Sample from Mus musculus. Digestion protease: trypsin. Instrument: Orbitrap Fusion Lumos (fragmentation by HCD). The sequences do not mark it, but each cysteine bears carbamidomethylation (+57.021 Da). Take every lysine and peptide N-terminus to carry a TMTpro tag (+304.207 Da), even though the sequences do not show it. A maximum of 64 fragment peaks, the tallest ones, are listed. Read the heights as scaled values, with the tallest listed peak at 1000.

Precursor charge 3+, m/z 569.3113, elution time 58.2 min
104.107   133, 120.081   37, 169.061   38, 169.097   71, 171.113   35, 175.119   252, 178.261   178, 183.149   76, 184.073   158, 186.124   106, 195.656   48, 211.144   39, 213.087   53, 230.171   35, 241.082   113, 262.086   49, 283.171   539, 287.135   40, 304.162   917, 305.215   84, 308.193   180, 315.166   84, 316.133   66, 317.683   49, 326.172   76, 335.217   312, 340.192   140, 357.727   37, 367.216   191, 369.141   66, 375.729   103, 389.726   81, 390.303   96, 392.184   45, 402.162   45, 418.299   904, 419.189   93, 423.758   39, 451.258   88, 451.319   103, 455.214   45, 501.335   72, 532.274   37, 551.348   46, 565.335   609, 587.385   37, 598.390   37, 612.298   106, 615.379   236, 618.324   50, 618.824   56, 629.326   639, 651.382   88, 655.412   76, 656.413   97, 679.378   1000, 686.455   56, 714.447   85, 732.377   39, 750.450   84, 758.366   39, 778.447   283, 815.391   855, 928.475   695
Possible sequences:
1. IM[Oxidation]NVIGEPIDER, 0.99
Modified residues: oxidation on M2; Chemical formula: C67[13C]7H125N17[15N]2O24S; Mass error: +4.7 ppm; Matched intensity: 69%; Bond coverage: 11 of 11; Protein match: ATP synthase F(1) complex catalytic subunit beta, mitochondrial (Atp5f1b, P56480); Location: 144-155; Organism: Mus musculus; Measured neutral mass: 1704.912 Da
Ion assignments:
- 171.113: internal-IG
- 175.119: y1
- 183.149: internal-PI-CO
- 211.144: internal-PI
- 262.086: internal-M[Oxidation]N
- 287.135: y2-NH3
- 304.162: y2
- 305.215: whole tag
- 315.166: y5²⁺
- 326.172: internal-PID
- 390.303: a1
- 402.162: y3-NH3
- 418.299: b1
- 419.189: y3
- 455.214: internal-EPID
- 501.335: b2-CH4SO
- 532.274: y4
- 565.335: b2
- 612.298: y5-NH3
- 615.379: b3-CH4SO
- 629.326: y5
- 651.382: a3
- 679.378: b3
- 714.447: b4-CH4SO
- 750.450: a4
- 758.366: y6
- 778.447: b4
- 815.391: y7
- 928.475: y8